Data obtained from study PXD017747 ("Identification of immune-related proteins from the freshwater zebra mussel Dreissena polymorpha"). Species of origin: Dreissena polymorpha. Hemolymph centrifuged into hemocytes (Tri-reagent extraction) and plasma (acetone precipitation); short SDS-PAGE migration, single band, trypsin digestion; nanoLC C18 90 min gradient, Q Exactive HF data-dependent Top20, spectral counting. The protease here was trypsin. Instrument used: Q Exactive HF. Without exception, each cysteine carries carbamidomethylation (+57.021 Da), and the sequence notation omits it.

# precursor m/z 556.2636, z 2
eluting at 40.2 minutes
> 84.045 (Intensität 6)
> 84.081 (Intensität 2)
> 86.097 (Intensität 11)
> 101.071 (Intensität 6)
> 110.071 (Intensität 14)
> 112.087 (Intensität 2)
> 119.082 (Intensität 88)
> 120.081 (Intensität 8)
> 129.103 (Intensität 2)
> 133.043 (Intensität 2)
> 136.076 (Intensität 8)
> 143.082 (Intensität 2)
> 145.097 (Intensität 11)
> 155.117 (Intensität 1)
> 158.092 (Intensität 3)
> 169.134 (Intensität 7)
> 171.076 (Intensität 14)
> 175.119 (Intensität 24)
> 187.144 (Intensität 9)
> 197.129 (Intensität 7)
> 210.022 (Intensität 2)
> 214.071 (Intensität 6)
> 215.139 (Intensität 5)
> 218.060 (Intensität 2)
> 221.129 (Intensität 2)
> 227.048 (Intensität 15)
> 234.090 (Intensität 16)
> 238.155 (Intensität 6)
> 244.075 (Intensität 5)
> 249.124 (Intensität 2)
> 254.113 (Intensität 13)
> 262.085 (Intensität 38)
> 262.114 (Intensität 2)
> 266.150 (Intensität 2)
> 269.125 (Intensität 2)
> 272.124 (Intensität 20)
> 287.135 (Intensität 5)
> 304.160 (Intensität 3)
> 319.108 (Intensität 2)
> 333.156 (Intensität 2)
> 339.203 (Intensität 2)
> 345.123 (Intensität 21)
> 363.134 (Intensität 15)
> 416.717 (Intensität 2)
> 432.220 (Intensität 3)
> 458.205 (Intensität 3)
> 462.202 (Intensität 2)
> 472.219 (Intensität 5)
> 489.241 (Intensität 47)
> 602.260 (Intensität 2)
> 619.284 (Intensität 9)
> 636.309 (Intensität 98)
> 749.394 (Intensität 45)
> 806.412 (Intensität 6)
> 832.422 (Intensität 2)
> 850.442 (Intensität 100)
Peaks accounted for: {"175.12": "y1 +R", "304.16": "y2 +E", "432.22": "y3 +Q", "489.24": "y4 +G", "636.31": "y5 +F", "749.39": "y6 +I", "850.44": "y7 +T", "262.09": "b2 +TC", "363.13": "b3 +T", "158.09": "y1-NH3", "287.14": "y2-NH3", "472.22": "y4-NH3", "619.28": "y5-NH3", "416.72": "y7-H2O²⁺", "244.08": "b2-H2O", "345.12": "b3-H2O", "458.21": "b4-H2O", "234.09": "a2", "187.14": "TI-CO internal", "197.13": "TI-H2O internal", "215.14": "TI internal", "333.16": "FGQ internal", "462.20": "FGQE internal", "84.05": "E-H2O immonium", "86.10": "L/I immonium", "101.07": "Q immonium", "112.09": "R-NH3 immonium", "120.08": "F immonium", "133.04": "C(cam) immonium"}
Interpretation: TCTIFGQER
Certainty: confident
Modifications: only the fixed ones; Calculated monoisotopic mass: 1110.5128 Da; Precursor mass error: -0.1 ppm; Intensity explained: 68%; From protein: Uncharacterized protein (DPMN_031324, A0A9D4RH80); Precursor neutral mass: 1110.513 Da; Order not fixed by the main ion series: T1-C2